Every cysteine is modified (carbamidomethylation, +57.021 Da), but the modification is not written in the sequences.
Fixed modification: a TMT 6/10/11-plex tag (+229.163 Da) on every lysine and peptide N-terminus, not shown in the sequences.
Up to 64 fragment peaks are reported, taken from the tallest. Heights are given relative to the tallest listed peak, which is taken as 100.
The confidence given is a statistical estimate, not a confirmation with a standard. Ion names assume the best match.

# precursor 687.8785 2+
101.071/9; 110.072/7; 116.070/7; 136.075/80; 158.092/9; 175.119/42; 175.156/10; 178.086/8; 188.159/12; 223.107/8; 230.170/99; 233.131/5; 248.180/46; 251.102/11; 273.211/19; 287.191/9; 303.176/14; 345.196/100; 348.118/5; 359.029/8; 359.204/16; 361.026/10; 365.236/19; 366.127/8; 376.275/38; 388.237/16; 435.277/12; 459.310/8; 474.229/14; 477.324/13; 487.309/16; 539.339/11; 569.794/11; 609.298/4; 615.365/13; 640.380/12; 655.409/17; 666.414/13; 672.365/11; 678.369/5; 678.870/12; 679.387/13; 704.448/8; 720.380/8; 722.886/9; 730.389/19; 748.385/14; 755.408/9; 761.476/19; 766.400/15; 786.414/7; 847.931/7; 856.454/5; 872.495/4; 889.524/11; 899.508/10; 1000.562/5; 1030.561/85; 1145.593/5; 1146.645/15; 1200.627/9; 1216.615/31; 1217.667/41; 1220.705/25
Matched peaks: 101.071 imm Q | 158.092 y1-NH3 | 175.119 y1 | 230.170 whole tag | 345.196 b1 | 388.237 a2 | 678.870 parent-H2O++ | 730.389 b5 | 755.408 y7-H2O | 872.495 y8 | 1030.561 y10
Possible sequences: {"N[Deamidated]ASVQISQAAR": "uncertain, 40%"}

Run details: Taxon: Qipengyuania flava. Cells lysed in 8 M urea with sonication, reduced, alkylated and digested with trypsin; TMT labelled; high-pH reversed-phase fractionation into 18 fractions; nanoLC-MS/MS on a Q Exactive Plus with an EASY-nLC 1000. Recorded for this sample: strain: 21-3; genome: CP032228; material: cells; genotype: wild type; medium: 2216E marine broth in artificial seawater. The proteins had been digested by trypsin. The measurements used Q Exactive Plus as the mass spectrometer and HCD for fragmentation.